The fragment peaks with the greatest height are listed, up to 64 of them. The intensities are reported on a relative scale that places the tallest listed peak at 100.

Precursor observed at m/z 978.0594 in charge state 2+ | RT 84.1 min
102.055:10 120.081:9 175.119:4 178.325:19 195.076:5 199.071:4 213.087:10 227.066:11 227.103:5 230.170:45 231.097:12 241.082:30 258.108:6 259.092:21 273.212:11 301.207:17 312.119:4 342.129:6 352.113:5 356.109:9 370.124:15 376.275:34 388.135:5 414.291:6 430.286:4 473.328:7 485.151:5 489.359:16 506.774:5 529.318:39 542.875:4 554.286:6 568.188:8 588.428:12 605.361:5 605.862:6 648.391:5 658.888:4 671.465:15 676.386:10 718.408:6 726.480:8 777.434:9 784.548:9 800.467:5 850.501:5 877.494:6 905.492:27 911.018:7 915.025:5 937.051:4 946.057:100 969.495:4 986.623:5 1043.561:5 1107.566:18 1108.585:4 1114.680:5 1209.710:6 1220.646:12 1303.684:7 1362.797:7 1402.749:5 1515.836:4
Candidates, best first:
1. [TMT6plex]-ALDFTQW[Oxidation]LM[Oxidation]VLK[TMT6plex] | 90%
Modifications: a TMT 6/10/11-plex tag on the N-terminus, oxidation on W7, oxidation on M9 and a TMT 6/10/11-plex tag on K12 | Formula: C86[13C]8H149N17[15N]2O23S | Backbone bonds with an ion: 11 of 11 | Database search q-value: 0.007 | Order not fixed by the main ion series: none
Explained peaks: 946.057 [p-CH4SO++]; 230.170 [intact tag]; 529.318 [b3]; 376.275 [y1]; 905.492 [b6]; 1107.566 [b7]; 301.207 [b1]; 489.359 [y2]; 671.465 [y4-CH4SO]; 1220.646 [b8]; 588.428 [y3]; 273.212 [a1]; 676.386 [b4]; 120.081 [immonium F]; 777.434 [b5]; 784.548 [y5-CH4SO]; 1362.797 [y9-CH4SO]; 1303.684 [b9-CH4SO]; 877.494 [a6]; 414.291 [b2]; 986.623 [y6-CH4SO]; 1114.680 [y7-CH4SO]; 648.391 [a4]; 1402.749 [b10-CH4SO]; 1515.836 [b11-CH4SO]

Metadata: Sample organism: Mus musculus. Experimental condition: strain: C57BL/6J; material: quadriceps muscle; extract: TiO2 phosphopeptide enrichment (acetyl-lysine flow-through); sex: male; mixed groups: young, aged, aged + Corylin, pooled reference. Proteins were cut into peptides with trypsin. Data were collected on Orbitrap Fusion Lumos.